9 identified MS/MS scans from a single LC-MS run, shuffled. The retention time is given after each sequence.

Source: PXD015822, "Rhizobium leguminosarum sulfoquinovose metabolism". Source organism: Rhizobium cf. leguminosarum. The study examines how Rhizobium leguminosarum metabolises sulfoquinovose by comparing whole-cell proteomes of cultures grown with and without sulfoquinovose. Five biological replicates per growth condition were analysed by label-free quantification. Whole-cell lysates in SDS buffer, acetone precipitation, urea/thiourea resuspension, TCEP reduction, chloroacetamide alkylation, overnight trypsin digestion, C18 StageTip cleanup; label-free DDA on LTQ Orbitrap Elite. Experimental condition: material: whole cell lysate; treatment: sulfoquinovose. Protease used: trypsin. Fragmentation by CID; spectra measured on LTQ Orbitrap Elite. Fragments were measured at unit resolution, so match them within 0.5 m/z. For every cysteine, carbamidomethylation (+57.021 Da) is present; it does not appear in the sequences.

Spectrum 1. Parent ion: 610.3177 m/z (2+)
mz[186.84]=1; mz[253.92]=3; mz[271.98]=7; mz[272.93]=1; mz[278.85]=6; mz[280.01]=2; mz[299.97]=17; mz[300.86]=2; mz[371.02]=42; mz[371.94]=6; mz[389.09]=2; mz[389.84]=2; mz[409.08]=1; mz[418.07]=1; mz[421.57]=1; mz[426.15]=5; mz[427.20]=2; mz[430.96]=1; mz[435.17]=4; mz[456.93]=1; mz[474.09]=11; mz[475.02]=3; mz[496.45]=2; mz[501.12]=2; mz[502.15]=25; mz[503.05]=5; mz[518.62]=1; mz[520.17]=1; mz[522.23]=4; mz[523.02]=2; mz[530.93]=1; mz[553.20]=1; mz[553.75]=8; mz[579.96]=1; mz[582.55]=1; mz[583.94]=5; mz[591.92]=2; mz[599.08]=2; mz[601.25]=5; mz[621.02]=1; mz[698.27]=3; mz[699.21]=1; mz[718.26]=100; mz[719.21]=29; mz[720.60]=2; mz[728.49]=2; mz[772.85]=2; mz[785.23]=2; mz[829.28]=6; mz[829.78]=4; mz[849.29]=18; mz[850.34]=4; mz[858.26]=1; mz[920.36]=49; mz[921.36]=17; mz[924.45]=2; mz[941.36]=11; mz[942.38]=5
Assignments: 271.98 = a2 | 299.97 = b2 | 371.02 = b3 | 371.94 = b3 iso1 | 435.17 = y3 | 474.09 = a4 | 502.15 = b4 | 503.05 = b4 iso1 | 522.23 = y4 | 553.75 = y9²⁺ | 601.25 = precursor-H2O²⁺ | 698.27 = b6 | 699.21 = b6 iso1 | 718.26 = y6 | 719.21 = y6 iso1 | 785.23 = b7 | 849.29 = y7 | 850.34 = y7 iso1 | 920.36 = y8 | 921.36 = y8 iso1 | 941.36 = b8 | 942.38 = b8 iso1
Best match: IWAMPVSRPY
Confidence in the match: 99%
Could also be: -
Eluted at 67.5 min

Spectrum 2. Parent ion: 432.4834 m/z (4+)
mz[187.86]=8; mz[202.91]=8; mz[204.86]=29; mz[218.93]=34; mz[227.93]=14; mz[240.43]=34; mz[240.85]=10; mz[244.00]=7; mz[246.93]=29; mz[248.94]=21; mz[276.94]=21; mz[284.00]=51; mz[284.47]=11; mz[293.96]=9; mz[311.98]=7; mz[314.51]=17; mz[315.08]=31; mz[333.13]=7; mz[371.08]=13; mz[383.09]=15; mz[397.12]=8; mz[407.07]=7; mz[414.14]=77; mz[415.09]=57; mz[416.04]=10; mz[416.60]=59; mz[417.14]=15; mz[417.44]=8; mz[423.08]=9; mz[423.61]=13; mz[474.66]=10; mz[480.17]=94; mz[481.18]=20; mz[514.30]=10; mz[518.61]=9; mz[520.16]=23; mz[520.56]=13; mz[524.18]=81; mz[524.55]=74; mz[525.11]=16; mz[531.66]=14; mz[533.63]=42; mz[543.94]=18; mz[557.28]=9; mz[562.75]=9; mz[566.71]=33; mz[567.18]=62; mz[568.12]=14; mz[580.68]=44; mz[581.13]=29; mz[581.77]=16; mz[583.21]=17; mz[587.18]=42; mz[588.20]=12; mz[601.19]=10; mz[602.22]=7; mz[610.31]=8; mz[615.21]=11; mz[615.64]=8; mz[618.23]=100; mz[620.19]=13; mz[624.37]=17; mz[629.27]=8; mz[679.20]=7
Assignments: 311.98 = y2 | 333.13 = b6²⁺ | 383.09 = y3 | 397.12 = b4-H2O | 474.66 = y10²⁺ | 480.17 = y4 | 481.18 = y4 iso1 | 524.18 = b12²⁺ | 531.66 = y12²⁺ | 567.18 = y5 | 568.12 = y5 iso1 | 580.68 = b13²⁺ | 624.37 = b14²⁺
Best match: PAVFLHGGPGGGISPAHR
Confidence in the match: 99%
Could also be: -
Eluted at 33.8 min

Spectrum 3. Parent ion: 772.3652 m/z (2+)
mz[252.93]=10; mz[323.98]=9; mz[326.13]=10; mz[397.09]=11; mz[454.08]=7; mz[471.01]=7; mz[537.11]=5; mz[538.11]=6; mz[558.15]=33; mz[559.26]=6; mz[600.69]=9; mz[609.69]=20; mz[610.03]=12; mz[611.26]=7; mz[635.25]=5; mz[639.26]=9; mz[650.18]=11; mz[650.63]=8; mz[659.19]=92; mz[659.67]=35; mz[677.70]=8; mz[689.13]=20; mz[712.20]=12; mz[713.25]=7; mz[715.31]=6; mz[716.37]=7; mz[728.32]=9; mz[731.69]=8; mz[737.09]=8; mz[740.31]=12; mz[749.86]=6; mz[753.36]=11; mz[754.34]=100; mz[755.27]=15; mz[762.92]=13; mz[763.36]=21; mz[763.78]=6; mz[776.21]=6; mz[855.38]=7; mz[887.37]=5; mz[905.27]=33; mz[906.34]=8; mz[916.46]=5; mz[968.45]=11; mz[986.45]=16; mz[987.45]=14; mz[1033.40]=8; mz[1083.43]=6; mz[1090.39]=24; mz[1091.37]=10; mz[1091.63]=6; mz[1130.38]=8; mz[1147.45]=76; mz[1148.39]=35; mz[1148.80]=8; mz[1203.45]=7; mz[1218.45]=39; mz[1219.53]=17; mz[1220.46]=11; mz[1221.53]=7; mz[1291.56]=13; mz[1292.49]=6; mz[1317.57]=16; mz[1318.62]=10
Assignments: 323.98 = y3 | 326.13 = b3 | 397.09 = b4 | 471.01 = y4 | 558.15 = y5 | 559.26 = y5 iso1 | 600.69 = y12-H2O²⁺ | 609.69 = y12²⁺ | 639.26 = b7 | 659.19 = y13²⁺ | 689.13 = y6 | 763.36 = precursor-H2O²⁺ | 776.21 = y7 | 855.38 = b9 | 887.37 = y8-H2O | 905.27 = y8 | 906.34 = y8 iso1 | 968.45 = b10-H2O | 986.45 = b10 | 1033.40 = y9 | 1090.39 = y10 | 1091.37 = y10 iso1 | 1130.38 = y11-NH3 | 1147.45 = y11 | 1148.39 = y11 iso1 | 1203.45 = b12-NH3 | 1218.45 = y12 | 1219.53 = y12 iso1 | 1291.56 = b13 | 1292.49 = b13 iso1 | 1317.57 = y13 | 1318.62 = y13 iso1
Best match: IIVAGGQESMSM(+15.99)APH
Confidence in the match: 99%
Could also be: -
Eluted at 38.7 min

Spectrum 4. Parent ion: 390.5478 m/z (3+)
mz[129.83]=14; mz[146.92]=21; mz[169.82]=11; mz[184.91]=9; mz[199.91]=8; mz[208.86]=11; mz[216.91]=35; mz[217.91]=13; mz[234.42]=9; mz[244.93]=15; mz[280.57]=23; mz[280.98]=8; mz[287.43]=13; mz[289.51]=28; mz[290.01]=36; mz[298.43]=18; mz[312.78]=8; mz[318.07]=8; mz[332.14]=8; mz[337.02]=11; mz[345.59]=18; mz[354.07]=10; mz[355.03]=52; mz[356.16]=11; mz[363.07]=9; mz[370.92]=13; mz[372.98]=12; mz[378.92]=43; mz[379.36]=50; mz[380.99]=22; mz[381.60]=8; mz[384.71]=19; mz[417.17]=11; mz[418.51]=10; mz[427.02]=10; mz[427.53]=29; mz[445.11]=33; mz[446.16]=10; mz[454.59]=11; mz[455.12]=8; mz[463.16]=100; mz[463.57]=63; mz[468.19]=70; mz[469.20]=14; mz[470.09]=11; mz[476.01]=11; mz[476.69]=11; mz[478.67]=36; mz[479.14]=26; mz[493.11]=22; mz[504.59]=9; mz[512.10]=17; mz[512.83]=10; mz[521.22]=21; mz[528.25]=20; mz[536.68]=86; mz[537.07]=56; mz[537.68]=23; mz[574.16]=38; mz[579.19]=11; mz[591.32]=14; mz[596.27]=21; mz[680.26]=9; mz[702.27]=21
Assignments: 146.92 = y1 | 216.91 = a2 | 244.93 = b2 | 332.14 = b3 | 355.03 = y3 | 356.16 = y3 iso1 | 363.07 = y6²⁺ | 417.17 = a4 | 445.11 = b4 | 446.16 = b4 iso1 | 463.16 = y8²⁺ | 468.19 = y4 | 469.20 = y4 iso1 | 512.10 = b9²⁺ | 536.68 = y9²⁺ | 574.16 = b5 | 596.27 = y5 | 702.27 = b6
Best match: PFSLEQLAHK
Confidence in the match: 98%
Could also be: -
Eluted at 47.0 min

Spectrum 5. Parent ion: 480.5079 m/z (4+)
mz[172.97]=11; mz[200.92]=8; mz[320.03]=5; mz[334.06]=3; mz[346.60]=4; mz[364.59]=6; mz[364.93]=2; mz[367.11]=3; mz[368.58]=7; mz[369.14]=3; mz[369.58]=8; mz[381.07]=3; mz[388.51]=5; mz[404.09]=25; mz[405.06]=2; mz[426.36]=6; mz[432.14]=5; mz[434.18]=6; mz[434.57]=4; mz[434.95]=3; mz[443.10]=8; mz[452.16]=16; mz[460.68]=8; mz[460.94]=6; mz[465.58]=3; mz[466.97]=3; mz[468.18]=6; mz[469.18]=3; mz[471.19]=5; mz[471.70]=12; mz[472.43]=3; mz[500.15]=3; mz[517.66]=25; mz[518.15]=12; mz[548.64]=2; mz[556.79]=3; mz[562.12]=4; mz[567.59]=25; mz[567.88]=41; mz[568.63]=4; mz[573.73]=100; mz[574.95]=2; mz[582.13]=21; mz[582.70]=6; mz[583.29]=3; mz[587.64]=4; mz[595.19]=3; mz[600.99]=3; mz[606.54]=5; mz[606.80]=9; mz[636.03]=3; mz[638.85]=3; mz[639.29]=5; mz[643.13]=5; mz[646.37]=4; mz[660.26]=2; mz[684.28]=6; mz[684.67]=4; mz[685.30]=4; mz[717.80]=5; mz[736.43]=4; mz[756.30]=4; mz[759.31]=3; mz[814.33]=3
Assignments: 172.97 = a2 | 404.09 = y7²⁺ | 443.10 = b8²⁺ | 452.16 = y8-H2O²⁺ or y8-NH3²⁺ | 460.68 = y8²⁺ | 517.66 = y9²⁺ | 567.88 = y15-H2O³⁺ | 573.73 = y15³⁺ | 582.13 = y10²⁺ | 606.80 = y16³⁺ | 736.43 = y6 | 756.30 = b7
Best match: TVFHSALENIAPHVEVR
Confidence in the match: 99%
Could also be: -
Eluted at 59.7 min

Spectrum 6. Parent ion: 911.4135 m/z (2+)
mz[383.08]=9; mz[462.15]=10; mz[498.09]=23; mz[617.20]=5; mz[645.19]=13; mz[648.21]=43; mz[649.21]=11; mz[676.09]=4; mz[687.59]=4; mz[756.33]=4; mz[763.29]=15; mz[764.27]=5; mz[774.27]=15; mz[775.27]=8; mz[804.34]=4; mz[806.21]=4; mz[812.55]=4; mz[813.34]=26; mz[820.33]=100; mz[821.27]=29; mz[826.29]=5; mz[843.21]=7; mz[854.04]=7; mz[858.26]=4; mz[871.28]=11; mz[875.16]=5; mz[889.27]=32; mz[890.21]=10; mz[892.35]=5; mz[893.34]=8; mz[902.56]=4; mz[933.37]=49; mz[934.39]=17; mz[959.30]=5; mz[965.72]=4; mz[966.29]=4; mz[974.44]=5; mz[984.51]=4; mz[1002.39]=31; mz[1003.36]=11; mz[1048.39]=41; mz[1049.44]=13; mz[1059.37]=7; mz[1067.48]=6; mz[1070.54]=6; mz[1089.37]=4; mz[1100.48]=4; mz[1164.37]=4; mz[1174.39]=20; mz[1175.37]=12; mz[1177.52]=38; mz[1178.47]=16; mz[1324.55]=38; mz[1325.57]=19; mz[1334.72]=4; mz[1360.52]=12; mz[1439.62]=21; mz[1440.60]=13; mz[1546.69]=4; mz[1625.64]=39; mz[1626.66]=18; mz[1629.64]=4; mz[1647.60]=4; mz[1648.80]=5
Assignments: 383.08 = b3 | 462.15 = y3 | 498.09 = b4 | 617.20 = a5 | 645.19 = b5 | 648.21 = y4 | 649.21 = y4 iso1 | 756.33 = b6-H2O | 763.29 = y5 | 764.27 = y5 iso1 | 774.27 = b6 | 775.27 = b6 iso1 | 804.34 = y12-H2O²⁺ | 813.34 = y12²⁺ | 820.33 = y6 | 821.27 = y6 iso1 | 871.28 = b7-H2O | 889.27 = b7 | 890.21 = b7 iso1 | 902.56 = precursor-H2O²⁺ | 933.37 = y7 | 934.39 = y7 iso1 | 974.44 = a8 | 984.51 = b8-H2O | 1002.39 = b8 | 1003.36 = b8 iso1 | 1048.39 = y8 | 1049.44 = y8 iso1 | 1059.37 = b9 | 1174.39 = b10 | 1175.37 = b10 iso1 | 1177.52 = y9 | 1178.47 = y9 iso1 | 1324.55 = y10 | 1325.57 = y10 iso1 | 1360.52 = b11 | 1439.62 = y11 | 1440.60 = y11 iso1 | 1546.69 = b12 | 1625.64 = y12 | 1626.66 = y12 iso1 | 1629.64 = b13-H2O | 1647.60 = b13
Best match: PVWDFEDIGDWWTR
Confidence in the match: 99%
Could also be: -
Eluted at 112.7 min

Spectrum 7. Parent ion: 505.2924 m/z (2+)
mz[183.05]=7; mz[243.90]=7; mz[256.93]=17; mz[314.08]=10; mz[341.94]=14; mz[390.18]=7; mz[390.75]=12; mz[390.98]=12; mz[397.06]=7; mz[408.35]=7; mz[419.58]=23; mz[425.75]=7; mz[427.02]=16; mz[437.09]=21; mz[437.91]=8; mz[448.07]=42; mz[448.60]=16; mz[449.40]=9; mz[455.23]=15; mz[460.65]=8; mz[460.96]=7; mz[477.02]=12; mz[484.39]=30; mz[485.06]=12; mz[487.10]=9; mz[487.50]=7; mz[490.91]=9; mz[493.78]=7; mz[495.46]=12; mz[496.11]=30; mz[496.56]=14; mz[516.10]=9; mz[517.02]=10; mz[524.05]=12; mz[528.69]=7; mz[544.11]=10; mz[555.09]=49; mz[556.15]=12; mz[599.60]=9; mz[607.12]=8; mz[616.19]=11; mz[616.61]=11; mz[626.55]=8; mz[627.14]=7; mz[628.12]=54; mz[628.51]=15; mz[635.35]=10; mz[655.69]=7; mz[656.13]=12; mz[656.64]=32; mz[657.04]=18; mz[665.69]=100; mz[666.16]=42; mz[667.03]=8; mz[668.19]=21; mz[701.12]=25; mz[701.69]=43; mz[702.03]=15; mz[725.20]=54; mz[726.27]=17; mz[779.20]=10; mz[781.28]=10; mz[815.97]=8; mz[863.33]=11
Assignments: 256.93 = a4 | 341.94 = b5 | 397.06 = y3 | 419.58 = y8²⁺ | 437.09 = b6-H2O | 437.91 = b6-H2O iso1 | 448.07 = y9²⁺ | 496.11 = precursor-H2O²⁺ | 555.09 = y5 | 556.15 = y5 iso1 | 668.19 = y6 | 725.20 = y7 | 726.27 = y7 iso1 | 863.33 = b10
Best match: GGGLGLASHLK
Confidence in the match: 99%
Could also be: -
Eluted at 51.2 min

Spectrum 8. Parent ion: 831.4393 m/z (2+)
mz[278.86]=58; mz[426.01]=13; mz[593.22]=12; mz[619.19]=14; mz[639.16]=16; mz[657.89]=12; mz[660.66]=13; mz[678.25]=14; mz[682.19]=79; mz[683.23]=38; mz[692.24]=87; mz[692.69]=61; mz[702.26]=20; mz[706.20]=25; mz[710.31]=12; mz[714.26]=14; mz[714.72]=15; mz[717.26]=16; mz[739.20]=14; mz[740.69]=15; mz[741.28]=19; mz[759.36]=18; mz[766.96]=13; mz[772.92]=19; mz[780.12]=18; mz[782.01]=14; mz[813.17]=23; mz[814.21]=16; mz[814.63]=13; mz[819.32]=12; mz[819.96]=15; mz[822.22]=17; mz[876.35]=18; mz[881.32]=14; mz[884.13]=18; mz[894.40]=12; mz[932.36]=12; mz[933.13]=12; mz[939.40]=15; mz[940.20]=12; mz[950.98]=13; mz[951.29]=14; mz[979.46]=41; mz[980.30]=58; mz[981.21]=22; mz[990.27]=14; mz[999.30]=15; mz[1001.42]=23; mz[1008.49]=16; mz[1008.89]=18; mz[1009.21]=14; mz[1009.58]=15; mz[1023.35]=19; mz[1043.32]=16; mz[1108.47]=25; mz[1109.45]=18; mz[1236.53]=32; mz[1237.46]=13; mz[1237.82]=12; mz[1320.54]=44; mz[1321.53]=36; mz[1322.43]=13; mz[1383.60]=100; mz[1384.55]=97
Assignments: 278.86 = y2 | 426.01 = y3 | 682.19 = b6 | 692.24 = b12²⁺ | 739.20 = y12²⁺ | 822.22 = precursor-H2O²⁺ | 979.46 = b9 | 980.30 = y8 | 981.21 = y8 iso1 | 1108.47 = b10 | 1109.45 = b10 iso1 | 1236.53 = b11 | 1237.46 = b11 iso1 | 1321.53 = y11 | 1322.43 = y11 iso1 | 1383.60 = b12 | 1384.55 = b12 iso1
Best match: AIRPMLPTVEQFPY
Confidence in the match: 99%
Could also be: -
Eluted at 88.8 min

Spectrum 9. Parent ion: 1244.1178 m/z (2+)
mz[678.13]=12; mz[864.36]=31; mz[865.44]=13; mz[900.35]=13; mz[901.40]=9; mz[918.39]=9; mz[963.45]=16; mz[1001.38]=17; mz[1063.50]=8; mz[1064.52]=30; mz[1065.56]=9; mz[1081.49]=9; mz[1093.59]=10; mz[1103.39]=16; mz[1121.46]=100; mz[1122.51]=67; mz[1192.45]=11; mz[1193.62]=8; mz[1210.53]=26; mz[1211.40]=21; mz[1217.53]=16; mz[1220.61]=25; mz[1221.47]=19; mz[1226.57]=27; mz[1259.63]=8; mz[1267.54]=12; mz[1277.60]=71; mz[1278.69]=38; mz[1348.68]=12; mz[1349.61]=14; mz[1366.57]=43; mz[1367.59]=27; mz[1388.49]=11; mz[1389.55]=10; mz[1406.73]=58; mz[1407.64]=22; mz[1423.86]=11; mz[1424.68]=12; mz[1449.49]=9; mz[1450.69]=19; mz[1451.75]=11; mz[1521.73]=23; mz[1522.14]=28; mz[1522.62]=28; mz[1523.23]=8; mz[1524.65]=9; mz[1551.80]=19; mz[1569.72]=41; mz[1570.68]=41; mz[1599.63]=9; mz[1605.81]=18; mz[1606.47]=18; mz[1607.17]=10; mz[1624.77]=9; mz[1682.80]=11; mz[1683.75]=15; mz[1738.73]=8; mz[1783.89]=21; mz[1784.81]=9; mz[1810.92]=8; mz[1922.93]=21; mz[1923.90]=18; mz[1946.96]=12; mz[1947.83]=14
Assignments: 864.36 = y8 | 865.44 = y8 iso1 | 918.39 = b8 | 963.45 = y9 | 1063.50 = b9-H2O | 1064.52 = y10 | 1065.56 = y10 iso1 | 1081.49 = b9 | 1121.46 = y11 | 1122.51 = y11 iso1 | 1210.53 = b10 | 1211.40 = b10 iso1 | 1220.61 = y12 | 1221.47 = y12 iso1 | 1259.63 = y13-H2O | 1267.54 = b11 | 1277.60 = y13 | 1278.69 = y13 iso1 | 1348.68 = b12-H2O | 1349.61 = b12-NH3 | 1366.57 = b12 | 1367.59 = b12 iso1 | 1406.73 = y14 | 1407.64 = y14 iso1 | 1524.65 = b14 | 1569.72 = y15 | 1570.68 = y15 iso1 | 1605.81 = b15-H2O | 1682.80 = y16 | 1738.73 = b16 | 1783.89 = y17 | 1784.81 = y17 iso1 | 1922.93 = b18 | 1923.90 = b18 iso1 | 1946.96 = y18 | 1947.83 = y18 iso1
Best match: INEAIYTLYEGVGTVDAIDTAMK
Confidence in the match: 99%
Could also be: -
Eluted at 108.8 min